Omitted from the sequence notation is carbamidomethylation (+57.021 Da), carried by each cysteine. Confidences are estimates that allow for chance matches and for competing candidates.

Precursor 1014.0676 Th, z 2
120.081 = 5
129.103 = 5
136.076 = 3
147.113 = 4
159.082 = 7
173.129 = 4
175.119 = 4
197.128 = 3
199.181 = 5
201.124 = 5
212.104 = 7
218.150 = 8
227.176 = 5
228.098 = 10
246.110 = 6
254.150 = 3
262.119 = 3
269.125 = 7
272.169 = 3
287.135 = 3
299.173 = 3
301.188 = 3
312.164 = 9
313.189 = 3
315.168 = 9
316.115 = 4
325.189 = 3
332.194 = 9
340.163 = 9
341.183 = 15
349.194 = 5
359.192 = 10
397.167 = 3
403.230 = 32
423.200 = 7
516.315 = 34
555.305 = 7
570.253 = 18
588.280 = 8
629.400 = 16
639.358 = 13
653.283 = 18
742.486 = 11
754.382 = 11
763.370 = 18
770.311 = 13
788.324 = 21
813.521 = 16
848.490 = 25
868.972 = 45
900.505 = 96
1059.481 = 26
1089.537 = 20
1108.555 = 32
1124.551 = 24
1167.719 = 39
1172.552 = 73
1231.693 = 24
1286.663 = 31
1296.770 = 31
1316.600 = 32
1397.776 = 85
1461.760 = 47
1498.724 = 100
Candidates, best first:
- LLPGGGATEM[Oxidation]AISALLLANAK | 0.99
Modifications: oxidation on M10
Molecular formula: C89H155N23O28S
Monoisotopic mass: 2026.1133 Da
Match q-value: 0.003
Source protein: T-complex protein 1 subunit gamma (BN1205_043850, B9Q045)
Position in protein: 410-430
Taxon: Toxoplasma gondii
Precursor neutral mass: 2026.121 Da
Peak assignments:
120.081 = 5 [?]
129.103 = 5 [y1-18]
136.076 = 3 [?]
147.113 = 4 [y1]
159.082 = 7 [?]
173.129 = 4 [?]
175.119 = 4 [?]
197.128 = 3 [?]
199.181 = 5 [a2]
201.124 = 5 [y2-17]
212.104 = 7 [?]
218.150 = 8 [y2]
227.176 = 5 [b2]
228.098 = 10 [?]
246.110 = 6 [?]
254.150 = 3 [?]
262.119 = 3 [?]
269.125 = 7 [?]
272.169 = 3 [?]
287.135 = 3 [?]
299.173 = 3 [?]
301.188 = 3 [?]
312.164 = 9 [?]
313.189 = 3 [?]
315.168 = 9 [y3-17]
316.115 = 4 [?]
325.189 = 3 [?]
332.194 = 9 [y3]
340.163 = 9 [?]
341.183 = 15 [?]
349.194 = 5 [?]
359.192 = 10 [?]
397.167 = 3 [?]
403.230 = 32 [y4]
423.200 = 7 [?]
516.315 = 34 [y5]
555.305 = 7 [?]
570.253 = 18 [?]
588.280 = 8 [?]
629.400 = 16 [y6]
639.358 = 13 [?]
653.283 = 18 [?]
742.486 = 11 [y7]
754.382 = 11 [?]
763.370 = 18 [?]
770.311 = 13 [?]
788.324 = 21 [?]
813.521 = 16 [y8]
848.490 = 25 [?]
868.972 = 45 [?]
900.505 = 96 [?]
1059.481 = 26 [?]
1089.537 = 20 [?]
1108.555 = 32 [?]
1124.551 = 24 [?]
1167.719 = 39 [y12-64]
1172.552 = 73 [?]
1231.693 = 24 [?]
1286.663 = 31 [?]
1296.770 = 31 [?]
1316.600 = 32 [?]
1397.776 = 85 [?]
1461.760 = 47 [?]
1498.724 = 100 [?]

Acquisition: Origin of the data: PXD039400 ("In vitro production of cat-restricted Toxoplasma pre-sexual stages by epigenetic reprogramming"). Organisms in this study: Homo sapiens and Toxoplasma gondii RH. Sample details: strain: RH AP2XII-1 mAID / AP2XI-2 mAID; material: infected human foreskin fibroblast cells; genotype: AP2XII-1 and AP2XI-2 conditional double knockdown (auxin-inducible degron); treatment: indole-3-acetic acid (AP2 depletion); time: 48 h; medium: DMEM with 10% fetal bovine serum. Proteins were digested with trypsin. Mass spectrometer used: Q Exactive HF.